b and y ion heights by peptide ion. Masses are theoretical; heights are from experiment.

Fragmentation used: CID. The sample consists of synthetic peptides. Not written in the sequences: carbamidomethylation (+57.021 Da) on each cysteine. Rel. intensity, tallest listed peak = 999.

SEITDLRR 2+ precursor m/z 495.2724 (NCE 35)
175.119	305 <y1>
217.082	443 <b2>
280.169	23 <y4^2>
330.166	120 <b3>
331.220	139 <y2>
387.235	999 <y6^2>
408.217	21 <b7^2>
431.214	234 <b4>
444.304	472 <y3>
451.756	123 <y7^2>
546.241	128 <b5>
559.331	61 <y4>
659.325	87 <b6>
660.379	167 <y5>
773.463	38 <y6>
815.426	304 <b7>

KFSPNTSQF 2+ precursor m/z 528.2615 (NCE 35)
166.086	389 <y1>
276.171	470 <b2>
294.145	286 <y2>
338.177	59 <b6^2>
363.203	930 <b3>
381.177	345 <y3>
445.722	817 <b8^2>
460.255	29 <b4>
482.225	225 <y4>
574.298	190 <b5>
596.267	39 <y5>
675.346	513 <b6>
693.320	841 <y6>
762.378	547 <b7>
780.352	240 <y7>
890.437	999 <b8>
927.421	22 <y8>

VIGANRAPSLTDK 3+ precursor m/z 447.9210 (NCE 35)
147.113	20 <y1>
182.097	1 <y3^2>
213.160	999 <b2>
238.639	1 <y4^2>
262.140	4 <y2>
270.181	30 <b3>
282.155	1 <y5^2>
306.185	7 <b6^2>
330.682	64 <y6^2>
341.218	23 <b4>
341.703	105 <b7^2>
363.187	12 <y3>
366.200	4 <y7^2>
444.251	1 <y8^2>
455.261	1 <b5>
476.271	6 <y4>
490.288	10 <b10^2>
501.272	179 <y9^2>
536.791	123 <y10^2>
563.304	17 <y5>
598.325	56 <b12^2>
611.362	8 <b6>
621.844	824 <y12^2>
660.356	106 <y6>
682.399	26 <b7>
731.393	6 <y7>
866.484	1 <b9>
887.495	1 <y8>
979.568	1 <b10>
1001.537	3 <y9>

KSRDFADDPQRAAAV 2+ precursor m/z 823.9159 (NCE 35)
331.198	1 <y4>
372.235	12 <b3>
414.222	1 <y8^2>
487.262	46 <b4>
487.299	46 <y5>
507.254	3 <y10^2>
615.357	9 <y6>
634.331	7 <b5>
638.302	1 <y12^2>
658.821	19 <b11^2>
694.339	20 <b12^2>
705.368	21 <b6>
712.410	999 <y7>
716.352	20 <y13^2>
729.858	15 <b13^2>
759.868	36 <y14^2>
765.376	24 <b14^2>
820.395	8 <b7>
827.437	6 <y8>
935.422	721 <b8>
942.464	6 <y9>
1013.501	4 <y10>
1160.533	50 <b10>
1160.569	50 <y11>
1275.596	9 <y12>
1431.698	1 <y13>

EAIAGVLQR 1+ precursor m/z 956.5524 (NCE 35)
303.178	18 <y2>
314.171	24 <b3>
385.208	16 <b4>
416.262	47 <y3>
442.230	44 <b5>
515.330	21 <y4>
541.298	205 <b6>
572.352	90 <y5>
643.389	96 <y6>
654.382	71 <b7>
756.473	60 <y7>
782.441	39 <b8>
827.510	999 <y8>

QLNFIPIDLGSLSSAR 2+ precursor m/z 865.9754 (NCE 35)
242.150	1 <b2>
246.156	1 <y2>
333.188	5 <y3>
356.193	13 <b3>
395.725	1 <y8^2>
420.220	13 <y4>
453.238	1 <y9^2>
503.261	49 <b4>
509.780	1 <y10^2>
533.304	6 <y5>
558.306	10 <y11^2>
614.848	6 <y12^2>
616.345	150 <b5>
620.336	12 <y6>
677.358	41 <y7>
713.398	3 <b6>
745.404	4 <y14^2>
790.442	45 <y8>
801.946	3 <y15^2>
826.482	7 <b7>
905.469	38 <y9>
941.509	10 <b8>
1018.553	7 <y10>
1054.593	9 <b9>
1111.615	4 <b10>
1115.605	999 <y11>
1198.647	3 <b11>
1228.690	71 <y12>
1311.731	6 <b12>
1375.758	20 <y13>
1398.763	3 <b13>
1485.795	1 <b14>
1489.801	28 <y14>
1556.832	1 <b15>
1602.885	1 <y15>

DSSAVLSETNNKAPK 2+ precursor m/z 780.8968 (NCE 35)
244.166	158 <y2>
290.098	15 <b3>
315.203	149 <y3>
361.135	117 <b4>
443.298	89 <y4>
460.204	191 <b5>
494.757	27 <y9^2>
551.299	78 <y10^2>
557.341	53 <y5>
573.288	92 <b6>
600.833	104 <y11^2>
636.351	128 <y12^2>
659.318	40 <b13^2>
660.320	50 <b7>
671.383	135 <y6>
679.867	76 <y13^2>
707.844	12 <b14^2>
723.383	569 <y14^2>
772.431	191 <y7>
789.362	33 <b8>
890.410	22 <b9>
901.474	289 <y8>
988.506	999 <y9>
1004.453	12 <b10>
1101.590	840 <y10>
1118.496	30 <b11>
1200.658	139 <y11>
1246.591	60 <b12>
1271.695	18 <y12>
1317.628	440 <b13>
1358.727	5 <y13>
1414.681	4 <b14>
1445.759	1 <y14>

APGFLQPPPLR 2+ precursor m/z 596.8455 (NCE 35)
169.097	1 <b2>
175.119	4 <y1>
226.119	11 <b3>
288.203	2 <y2>
290.184	3 <y5^2>
354.214	2 <y6^2>
373.187	51 <b4>
385.256	19 <y3>
410.756	1 <y7^2>
482.309	59 <y4>
484.290	104 <y8^2>
486.271	114 <b5>
512.801	2 <y9^2>
561.327	89 <y10^2>
579.361	999 <y5>
614.330	296 <b6>
707.420	213 <y6>
711.382	19 <b7>
808.435	8 <b8>
820.504	157 <y7>
905.488	1 <b9>
967.572	16 <y8>
1018.572	19 <b10>
1024.594	50 <y9>
1121.647	1 <y10>

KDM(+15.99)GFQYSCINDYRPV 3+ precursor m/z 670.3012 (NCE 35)
196.086	1 <b3^2>
215.139	93 <y2>
244.129	5 <b2>
298.131	3 <b5^2>
325.169	3 <y5^2>
362.160	9 <b6^2>
371.240	100 <y3>
382.190	32 <y6^2>
391.165	7 <b3>
438.732	38 <y7^2>
448.186	9 <b4>
487.208	44 <b8^2>
518.748	43 <y8^2>
534.303	189 <y4>
562.264	67 <y9^2>
567.223	119 <b9^2>
595.254	81 <b5>
623.765	294 <b10^2>
643.795	82 <y10^2>
649.330	215 <y5>
680.787	52 <b11^2>
707.825	33 <y11^2>
723.313	71 <b6>
738.300	189 <b12^2>
763.373	418 <y6>
781.359	10 <y12^2>
819.832	119 <b13^2>
876.457	116 <y7>
883.387	19 <y14^2>
886.376	76 <b7>
897.882	999 <b14^2>
940.901	46 <y15^2>
946.409	27 <b15^2>
973.408	43 <b8>
1036.488	40 <y8>
1123.520	22 <y9>
1133.439	40 <b9>
1246.523	23 <b10>
1286.583	5 <y10>
1360.566	1 <b11>
1414.642	1 <y11>
1475.593	1 <b12>
1638.656	1 <b13>

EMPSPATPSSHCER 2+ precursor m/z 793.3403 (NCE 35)
261.090	8 <b2>
304.162	2 <y2>
358.143	5 <b3>
445.175	15 <b4>
464.192	26 <y3>
487.211	30 <y8^2>
542.228	1 <b5>
571.256	436 <y10^2>
601.251	93 <y4>
613.265	27 <b6>
614.772	27 <y11^2>
663.299	999 <y12^2>
688.283	26 <y5>
706.284	4 <b13^2>
714.313	76 <b7>
728.819	90 <y13^2>
775.315	444 <y6>
811.365	4 <b8>
872.368	644 <y7>
898.398	9 <b9>
973.416	123 <y8>
985.430	10 <b10>
1044.453	21 <y9>
1122.488	13 <b11>
1141.505	199 <y10>
1228.537	33 <y11>
1282.519	3 <b12>
1325.590	51 <y12>
1411.562	7 <b13>
1456.631	1 <y13>

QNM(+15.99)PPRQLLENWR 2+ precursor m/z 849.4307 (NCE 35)
361.198	20 <y2>
370.679	5 <b6^2>
390.144	9 <b3>
475.241	335 <y3>
487.197	5 <b4>
584.250	2 <b5>
604.284	251 <y4>
606.336	36 <y9^2>
612.314	5 <b10^2>
654.862	127 <y10^2>
669.335	22 <b11^2>
717.368	38 <y5>
728.380	37 <y11^2>
740.351	81 <b6>
762.375	41 <b12^2>
785.401	999 <y12^2>
830.452	68 <y6>
868.409	5 <b7>
958.510	58 <y7>
981.493	17 <b8>
1094.578	26 <b9>
1114.612	4 <y8>
1211.664	12 <y9>
1223.620	122 <b10>
1308.717	24 <y10>
1337.663	9 <b11>
1523.742	37 <b12>

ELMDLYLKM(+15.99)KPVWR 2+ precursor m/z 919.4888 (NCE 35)
361.198	49 <y2>
374.174	30 <b3>
460.267	26 <y3>
480.776	10 <y7^2>
489.201	60 <b4>
537.318	46 <y8^2>
557.319	469 <y4>
577.285	9 <b9^2>
602.285	51 <b5>
618.850	67 <y9^2>
641.333	24 <b10^2>
675.392	314 <y10^2>
685.414	258 <y5>
732.905	49 <y11^2>
739.393	15 <b12^2>
765.349	129 <b6>
798.425	153 <y12^2>
832.433	352 <b13^2>
832.450	352 <y6>
878.433	999 <b7>
960.545	239 <y7>
1006.528	17 <b8>
1073.629	305 <y8>
1153.563	92 <b9>
1236.692	233 <y9>
1281.658	145 <b10>
1349.776	54 <y10>
1464.803	29 <y11>
1477.779	26 <b12>
1663.859	78 <b13>

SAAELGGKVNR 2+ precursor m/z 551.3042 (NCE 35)
159.076	19 <b2>
175.119	26 <y1>
230.114	88 <b3>
287.177	4 <y5^2>
289.162	54 <y2>
315.688	31 <y6^2>
359.156	169 <b4>
372.230	179 <y7^2>
388.230	143 <y3>
407.227	1 <b9^2>
436.751	163 <y8^2>
464.248	22 <b10^2>
472.240	556 <b5>
472.270	556 <y9^2>
507.788	84 <y10^2>
516.325	56 <y4>
529.262	38 <b6>
573.347	217 <y5>
586.283	67 <b7>
630.368	999 <y6>
714.378	21 <b8>
743.452	449 <y7>
813.446	44 <b9>
872.495	106 <y8>
927.489	32 <b10>
943.532	60 <y9>